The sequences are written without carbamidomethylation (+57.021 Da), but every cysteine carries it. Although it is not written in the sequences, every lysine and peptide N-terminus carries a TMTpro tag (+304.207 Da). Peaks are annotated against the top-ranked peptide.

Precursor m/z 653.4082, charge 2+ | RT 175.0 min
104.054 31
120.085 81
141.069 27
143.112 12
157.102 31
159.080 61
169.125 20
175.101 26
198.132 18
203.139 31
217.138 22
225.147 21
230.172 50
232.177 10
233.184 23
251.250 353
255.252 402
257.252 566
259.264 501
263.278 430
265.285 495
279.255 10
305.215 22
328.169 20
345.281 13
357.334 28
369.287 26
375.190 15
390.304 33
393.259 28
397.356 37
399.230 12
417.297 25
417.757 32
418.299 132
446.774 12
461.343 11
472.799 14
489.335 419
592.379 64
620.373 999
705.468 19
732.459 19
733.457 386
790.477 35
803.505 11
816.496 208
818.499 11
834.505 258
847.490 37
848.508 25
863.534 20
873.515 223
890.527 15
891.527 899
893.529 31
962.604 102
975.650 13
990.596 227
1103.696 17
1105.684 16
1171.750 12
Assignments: 104.054 imm(M); 203.139 y2; 305.215 intact tag; 390.304 a1; 418.299 b1; 461.343 a2; 489.335 b2; 592.379 a3; 620.373 b3; 705.468 a4; 733.457 b4; 816.496 b5-18; 834.505 b5; 863.534 a6; 873.515 b6-18; 891.527 b6; 962.604 a7; 990.596 b7
Top candidate: LAMLTGVLLA (0.99)
Monoisotopic mass: 1304.8062 Da
Matched intensity: 53%
Cleavages seen: 8 of 9
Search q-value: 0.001
Order taken from the database: L9-A10

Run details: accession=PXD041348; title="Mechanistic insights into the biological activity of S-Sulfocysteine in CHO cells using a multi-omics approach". The sample derives from Cricetulus griseus. Conditions of this sample: run type: fraction series; strain: CHO-K1 GS; material: cells; extract: tryptic peptides, high pH reversed-phase fraction; fraction: fraction 4. The digestion used trypsin. Spectrometer: timsTOF Pro.